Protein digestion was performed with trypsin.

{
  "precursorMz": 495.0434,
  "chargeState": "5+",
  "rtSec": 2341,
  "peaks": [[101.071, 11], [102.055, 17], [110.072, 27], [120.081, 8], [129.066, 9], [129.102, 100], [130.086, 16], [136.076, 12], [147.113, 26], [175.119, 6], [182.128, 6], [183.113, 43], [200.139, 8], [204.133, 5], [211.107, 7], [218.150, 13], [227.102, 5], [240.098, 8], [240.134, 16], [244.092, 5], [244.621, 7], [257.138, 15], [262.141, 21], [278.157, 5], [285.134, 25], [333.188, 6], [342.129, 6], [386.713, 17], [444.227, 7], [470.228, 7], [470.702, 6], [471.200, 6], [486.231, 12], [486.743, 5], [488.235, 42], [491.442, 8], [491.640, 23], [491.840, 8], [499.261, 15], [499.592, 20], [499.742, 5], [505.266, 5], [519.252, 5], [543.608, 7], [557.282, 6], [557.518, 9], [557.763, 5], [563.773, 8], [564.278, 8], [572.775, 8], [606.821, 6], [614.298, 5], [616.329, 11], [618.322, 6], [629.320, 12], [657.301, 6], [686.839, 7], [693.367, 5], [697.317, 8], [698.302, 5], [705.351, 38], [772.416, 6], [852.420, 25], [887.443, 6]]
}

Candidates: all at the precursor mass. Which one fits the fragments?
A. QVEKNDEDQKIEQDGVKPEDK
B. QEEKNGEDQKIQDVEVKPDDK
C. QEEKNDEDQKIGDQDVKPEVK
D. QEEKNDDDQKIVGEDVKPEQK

A

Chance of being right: 99%
Fragment ions: 101.071: a1, 102.055: E immonium, 129.102: y1-H2O, 130.086: y1-NH3, 147.113: y1, 200.139: a2, 211.107: b2-NH3, 244.621: y4 2+, 262.141: y2, 342.129: int PED, 386.713: y7 2+, 444.227: y8 2+, 470.228: y4-H2O, 470.702: b8-H2O 2+, 471.200: b8-H2O 2+ isotope, 486.231: b12 3+, 488.235: y4, 491.442: precursor-H2O 5+, 491.640: precursor-NH3 5+, 491.840: precursor-NH3 5+ isotope, 499.742: y9-NH3 2+, 505.266: y13 3+, 543.608: y14 3+, 563.773: y10-H2O 2+, 564.278: y10-H2O 2+ isotope, 572.775: y10 2+, 616.329: y5, 629.320: y11 2+, 693.367: y12 2+, 697.317: b6-NH3, 772.416: y7, 887.443: y8